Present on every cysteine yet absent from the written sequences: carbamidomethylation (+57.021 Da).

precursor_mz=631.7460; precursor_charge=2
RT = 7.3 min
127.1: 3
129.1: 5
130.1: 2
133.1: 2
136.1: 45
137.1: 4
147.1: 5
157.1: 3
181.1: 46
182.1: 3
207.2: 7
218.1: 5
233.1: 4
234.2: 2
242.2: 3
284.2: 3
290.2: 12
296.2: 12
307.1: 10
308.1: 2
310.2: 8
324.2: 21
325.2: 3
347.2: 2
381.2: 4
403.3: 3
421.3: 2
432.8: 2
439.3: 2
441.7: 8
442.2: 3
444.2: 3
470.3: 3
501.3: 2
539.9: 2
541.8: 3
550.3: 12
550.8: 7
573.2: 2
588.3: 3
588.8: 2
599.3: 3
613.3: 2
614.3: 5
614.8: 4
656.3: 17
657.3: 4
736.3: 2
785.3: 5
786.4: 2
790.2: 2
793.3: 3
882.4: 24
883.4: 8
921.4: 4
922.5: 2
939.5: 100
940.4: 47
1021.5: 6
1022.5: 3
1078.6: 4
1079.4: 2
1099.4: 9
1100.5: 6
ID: YCGPEGCEYK, near certain
Modifications: only the fixed ones
Molecular formula: C53H75N13O19S2
Calculated mass: 1261.4744 Da
Share of listed intensity explained: 60%
Cleavages seen: 9 of 9
Source protein: Citrate synthase (Nmar_1099, A9A4L7)
Protein's organism: Nitrosopumilus maritimus
Explained peaks: 129.1 (y1-H2O) | 147.1 (y1) | 296.2 (a2) | 307.1 (b2-NH3) | 310.2 (y2) | 324.2 (b2) | 381.2 (b3) | 421.3 (y3-H2O) | 439.3 (y3) | 441.7 (y7²⁺) | 470.3 (y8²⁺) | 550.3 (y9²⁺) | 599.3 (y4) | 656.3 (y5) | 657.3 (y5+i) | 785.3 (y6) | 786.4 (y6+i) | 882.4 (y7) | 883.4 (y7+i) | 921.4 (y8-H2O) | 939.5 (y8) | 940.4 (y8+i) | 1099.4 (y9) | 1100.5 (y9+i)

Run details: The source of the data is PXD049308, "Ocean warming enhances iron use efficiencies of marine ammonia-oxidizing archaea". The specimen is from Nitrosopumilus maritimus SCM1. Conditions of this sample: strain: SCM1; material: whole cells; medium: trace metal clean medium with 1 mM ammonia. Protease: trypsin. MS/MS acquired on Orbitrap Fusion. Fragment tolerance: 0.5 m/z.